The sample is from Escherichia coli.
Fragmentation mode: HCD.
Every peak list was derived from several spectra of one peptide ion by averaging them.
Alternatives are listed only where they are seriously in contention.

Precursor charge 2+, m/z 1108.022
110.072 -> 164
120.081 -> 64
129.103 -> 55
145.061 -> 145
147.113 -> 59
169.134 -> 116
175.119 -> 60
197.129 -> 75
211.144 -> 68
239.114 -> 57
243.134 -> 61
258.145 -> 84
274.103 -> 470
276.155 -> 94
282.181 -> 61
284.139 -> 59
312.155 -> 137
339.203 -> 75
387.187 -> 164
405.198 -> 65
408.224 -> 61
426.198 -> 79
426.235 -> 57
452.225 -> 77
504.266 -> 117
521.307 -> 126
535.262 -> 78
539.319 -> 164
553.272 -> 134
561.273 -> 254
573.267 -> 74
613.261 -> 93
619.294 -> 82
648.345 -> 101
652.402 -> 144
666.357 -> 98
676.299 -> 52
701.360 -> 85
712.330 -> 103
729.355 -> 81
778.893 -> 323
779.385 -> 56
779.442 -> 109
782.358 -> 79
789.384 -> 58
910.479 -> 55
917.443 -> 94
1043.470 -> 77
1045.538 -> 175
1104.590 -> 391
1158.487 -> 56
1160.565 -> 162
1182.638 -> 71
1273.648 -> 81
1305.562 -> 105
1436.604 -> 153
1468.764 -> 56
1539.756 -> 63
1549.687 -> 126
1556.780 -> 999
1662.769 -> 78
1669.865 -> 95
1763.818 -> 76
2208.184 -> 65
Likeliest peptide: ALS[Carbamyl]HTLLMFDNFYDVEEK (0.99)
Mods: carbamylation on S3 | Chemical formula: C100H147N23O32S | Share of listed intensity explained: 30% | From protein: Aconitate hydratase B (acnB, P36683) | Position in protein: 118-135 | Species: Escherichia coli | Order taken from the database: A1-H4, N11-F12
Identified fragments:
110.072 -> 164 [Imm-H]
120.081 -> 64 [Imm-F]
129.103 -> 55 [y1-H2O]
145.061 -> 145 [unknown]
147.113 -> 59 [y1]
169.134 -> 116 [unknown]
175.119 -> 60 [unknown]
197.129 -> 75 [unknown]
211.144 -> 68 [unknown]
239.114 -> 57 [unknown]
243.134 -> 61 [unknown]
258.145 -> 84 [y2-H2O]
274.103 -> 470 [unknown]
276.155 -> 94 [y2]
282.181 -> 61 [unknown]
284.139 -> 59 [unknown]
312.155 -> 137 [unknown]
339.203 -> 75 [unknown]
387.187 -> 164 [y3-H2O]
405.198 -> 65 [y3]
408.224 -> 61 [unknown]
426.198 -> 79 [unknown]
426.235 -> 57 [unknown]
452.225 -> 77 [b4]
504.266 -> 117 [y4]
521.307 -> 126 [unknown]
535.262 -> 78 [b5-H2O]
539.319 -> 164 [unknown]
553.272 -> 134 [b5]
561.273 -> 254 [unknown]
573.267 -> 74 [unknown]
613.261 -> 93 [unknown]
619.294 -> 82 [y5]
648.345 -> 101 [b6-H2O]
652.402 -> 144 [unknown]
666.357 -> 98 [b6]
676.299 -> 52 [unknown]
701.360 -> 85 [unknown]
712.330 -> 103 [unknown]
729.355 -> 81 [unknown]
778.893 -> 323 [unknown]
779.385 -> 56 [unknown]
779.442 -> 109 [b7]
782.358 -> 79 [y6]
789.384 -> 58 [unknown]
910.479 -> 55 [b8]
917.443 -> 94 [unknown]
1043.470 -> 77 [y8]
1045.538 -> 175 [unknown]
1104.590 -> 391 [unknown]
1158.487 -> 56 [y9]
1160.565 -> 162 [unknown]
1182.638 -> 71 [unknown]
1273.648 -> 81 [unknown]
1305.562 -> 105 [y10]
1436.604 -> 153 [y11]
1468.764 -> 56 [unknown]
1539.756 -> 63 [unknown]
1549.687 -> 126 [y12]
1556.780 -> 999 [unknown]
1662.769 -> 78 [y13]
1669.865 -> 95 [unknown]
1763.818 -> 76 [y14]
2208.184 -> 65 [unknown]